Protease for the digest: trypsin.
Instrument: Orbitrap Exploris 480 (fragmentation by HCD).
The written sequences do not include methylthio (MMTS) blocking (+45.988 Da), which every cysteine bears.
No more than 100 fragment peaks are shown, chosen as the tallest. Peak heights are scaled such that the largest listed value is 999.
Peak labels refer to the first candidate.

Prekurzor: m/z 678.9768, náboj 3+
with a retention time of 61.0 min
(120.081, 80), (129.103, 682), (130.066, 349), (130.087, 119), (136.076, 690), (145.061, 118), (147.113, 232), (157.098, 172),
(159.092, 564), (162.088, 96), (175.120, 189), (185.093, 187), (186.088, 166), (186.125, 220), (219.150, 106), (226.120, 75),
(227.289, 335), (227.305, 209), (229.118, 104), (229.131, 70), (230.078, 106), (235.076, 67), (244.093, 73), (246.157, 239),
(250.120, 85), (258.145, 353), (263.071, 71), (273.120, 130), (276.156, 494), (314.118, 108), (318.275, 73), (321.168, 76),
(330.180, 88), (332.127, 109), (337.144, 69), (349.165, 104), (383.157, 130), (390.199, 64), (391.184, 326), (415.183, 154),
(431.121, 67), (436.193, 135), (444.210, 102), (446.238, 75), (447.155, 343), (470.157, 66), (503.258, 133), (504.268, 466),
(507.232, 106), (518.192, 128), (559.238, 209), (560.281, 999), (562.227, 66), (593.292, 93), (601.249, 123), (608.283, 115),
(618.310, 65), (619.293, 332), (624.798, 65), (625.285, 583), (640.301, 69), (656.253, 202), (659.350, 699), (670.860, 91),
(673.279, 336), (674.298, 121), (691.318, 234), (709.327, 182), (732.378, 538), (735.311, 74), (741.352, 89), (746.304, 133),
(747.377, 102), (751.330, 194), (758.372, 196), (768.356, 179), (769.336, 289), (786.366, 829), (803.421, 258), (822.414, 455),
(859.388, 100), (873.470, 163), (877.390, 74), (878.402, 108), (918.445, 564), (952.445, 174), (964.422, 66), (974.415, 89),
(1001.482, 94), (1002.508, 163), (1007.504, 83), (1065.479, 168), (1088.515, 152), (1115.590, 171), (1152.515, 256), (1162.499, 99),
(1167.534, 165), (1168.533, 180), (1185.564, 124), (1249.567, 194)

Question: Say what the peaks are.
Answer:
y1 +K 147.11
y2 +E 276.16
y3 +N(deam) 391.18
y4 +I 504.27
y5 +D 619.29
y6 +L 732.38
y7 +A 803.42
y8 +D 918.45
y9 +M(ox) 1065.48
y10 +S 1152.52
y11 +P 1249.57
y11 2+ 625.29
b2 +GK 186.13
b4 +EE 444.21
b5 +D 559.24
b6 +N 673.28
b6 2+ 337.14
b7 +L 786.37
y1-H2O 129.10
y1-NH3 130.09
y2-H2O 258.15
y9-CH4SO 1001.48
y10-CH4SO 1088.52
y11-CH4SO 1185.56
b6-NH3 656.25
b7-H2O 768.36
b7-NH3 769.34
b9-H2O 952.45
a7 758.37
int PSM(ox)-H2O 314.12
int PSM(ox) 332.13
int DALD 415.18
int PSM(ox)D 447.16
int PSM(ox)DA 518.19

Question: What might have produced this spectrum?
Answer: GKEEDNLPSM(ox)DALDIN(deam)EK, probability 0.99

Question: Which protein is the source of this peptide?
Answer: Autophagy-related protein 3 (ATG3, Q0WWQ1), residues 119 to 136; number of other genes with the same peptide: 1.

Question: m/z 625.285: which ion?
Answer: It is y11 2+ at m/z 625.285: the last 11 residues (PSMDALDINEK), charge 2+.

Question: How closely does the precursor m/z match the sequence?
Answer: The calculated m/z equals 678.9773; accordingly, the error equals -0.7 ppm.

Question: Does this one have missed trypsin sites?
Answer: 1 altogether: after K2.